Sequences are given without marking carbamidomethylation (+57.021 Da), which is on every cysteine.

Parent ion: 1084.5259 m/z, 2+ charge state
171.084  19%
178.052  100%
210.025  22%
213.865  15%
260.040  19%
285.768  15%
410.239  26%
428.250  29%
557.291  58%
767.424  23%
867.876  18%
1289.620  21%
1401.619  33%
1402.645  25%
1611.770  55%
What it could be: {"AEKVEPLPTEQLNEHSFAE": "60%"}
Precursor neutral mass: 2167.037 Da
Explained peaks:
* 1401.619 = y(12)
* 1611.770 = y(14)
* 428.250 = b(4)
* 557.291 = b(5)
* 767.424 = b(7)
* 410.239 = b(4)-H2O

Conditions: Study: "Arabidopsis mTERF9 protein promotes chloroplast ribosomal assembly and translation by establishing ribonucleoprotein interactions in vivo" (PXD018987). Organism of origin: Arabidopsis thaliana. Proteins were digested with trypsin. Spectrometer: Q Exactive.